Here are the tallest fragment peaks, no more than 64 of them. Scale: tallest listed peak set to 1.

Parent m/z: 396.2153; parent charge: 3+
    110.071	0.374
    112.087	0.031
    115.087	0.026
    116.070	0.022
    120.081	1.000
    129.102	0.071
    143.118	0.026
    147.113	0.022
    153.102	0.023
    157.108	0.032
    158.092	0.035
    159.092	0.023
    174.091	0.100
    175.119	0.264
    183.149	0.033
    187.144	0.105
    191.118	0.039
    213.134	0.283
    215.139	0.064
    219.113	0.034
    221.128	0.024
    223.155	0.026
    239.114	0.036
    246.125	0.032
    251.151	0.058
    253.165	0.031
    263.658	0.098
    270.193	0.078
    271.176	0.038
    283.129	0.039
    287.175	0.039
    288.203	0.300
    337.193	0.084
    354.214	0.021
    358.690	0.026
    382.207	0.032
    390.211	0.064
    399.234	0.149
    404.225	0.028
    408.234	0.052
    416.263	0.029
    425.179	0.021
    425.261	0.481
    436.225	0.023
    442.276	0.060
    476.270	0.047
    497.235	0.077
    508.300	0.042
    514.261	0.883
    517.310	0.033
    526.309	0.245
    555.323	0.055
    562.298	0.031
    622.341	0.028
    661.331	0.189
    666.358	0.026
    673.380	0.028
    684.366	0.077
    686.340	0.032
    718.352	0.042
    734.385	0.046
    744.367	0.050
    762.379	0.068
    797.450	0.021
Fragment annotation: [(175.119, "y1+"), (288.203, "y2+"), (425.261, "y3+"), (213.134, "y3++"), (526.309, "y4+"), (263.658, "y4++"), (673.380, "y5+"), (337.193, "y5++"), (270.193, "b2+"), (399.234, "b3+"), (514.261, "b4+"), (661.331, "b5+"), (762.379, "b6+"), (157.108, "y1-H2O+"), (158.092, "y1-NH3+"), (271.176, "y2-NH3+"), (408.234, "y3-NH3+"), (508.300, "y4-H2O+"), (253.165, "b2-NH3+"), (382.207, "b3-NH3+"), (191.118, "b3-H2O++"), (497.235, "b4-NH3+"), (744.367, "b6-H2O+"), (734.385, "a6+"), (390.211, "p-H2O+++"), (223.155, "int(HL-CO)"), (239.114, "int(TH)"), (251.151, "int(HL)"), (110.071, "immonium H"), (112.087, "immonium R-NH3"), (120.081, "immonium F")]
Likeliest peptide: RLEDFTHLR
ID confidence: very high, 99%
Close rivals: none
Theoretical neutral mass: 1185.6255 Da
Cleavages seen: 7 of 8
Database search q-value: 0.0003
Species: Brassica napus
Measured neutral mass: 1185.624 Da
Order taken from the database: R1-L2

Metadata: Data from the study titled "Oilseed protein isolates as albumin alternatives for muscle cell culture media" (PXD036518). Sample conditions: organism: Brassica napus; material: rapeseed protein isolate; extract: alkaline extraction, acid precipitation, soluble at pH 7.2, ultrafiltration 3 kDa. Protease for the digest: trypsin. Instrument: Orbitrap Exploris 480 (fragmentation by HCD).